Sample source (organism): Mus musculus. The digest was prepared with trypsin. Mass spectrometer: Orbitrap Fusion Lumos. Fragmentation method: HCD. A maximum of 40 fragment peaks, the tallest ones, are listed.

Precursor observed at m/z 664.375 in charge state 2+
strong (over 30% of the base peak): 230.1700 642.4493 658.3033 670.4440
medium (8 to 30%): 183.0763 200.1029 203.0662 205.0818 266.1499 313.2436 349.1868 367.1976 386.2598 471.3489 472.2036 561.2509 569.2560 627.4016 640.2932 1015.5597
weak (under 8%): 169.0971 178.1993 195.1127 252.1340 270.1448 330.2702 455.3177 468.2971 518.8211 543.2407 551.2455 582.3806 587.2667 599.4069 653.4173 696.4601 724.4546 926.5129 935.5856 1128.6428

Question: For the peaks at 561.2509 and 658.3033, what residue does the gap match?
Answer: Spacing 97.0524 -> proline (P), residue mass 97.0528.

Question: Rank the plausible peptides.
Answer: AQLK(tmt)PPATSDA [near certain, 99%]

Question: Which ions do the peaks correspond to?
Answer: 230.1700 whole tag; 670.4440 b_4; 658.3033 y_7; 642.4493 a_4; 200.1029 b_2; 569.2560 internal PPATSD; 471.3489 internal LK(tmt); 561.2509 y_6; 266.1499 internal PPA; 183.0763 b_2-NH3; 1015.5597 y_8; 640.2932 y_7-H2O; 367.1976 internal PPAT; 205.0818 y_2; 472.2036 internal PATSD; 203.0662 internal SD; 599.4069 internal QLK(tmt); 195.1127 internal PP; 543.2407 y_6-H2O; 169.0971 internal PA; 270.1448 internal PAT; 468.2971 b_7++; 518.8211 b_8++; 455.3177 internal K(tmt)P; 1128.6428 y_9; 653.4173 b_4-NH3; 252.1340 internal PAT-H2O; 696.4601 internal QLK(tmt)P; 935.5856 b_7

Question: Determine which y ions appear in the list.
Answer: y2, y6, y7, y8 and y9.

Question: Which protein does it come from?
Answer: Integrin alpha-5 (Itga5, P11688), residues 1043 to 1053.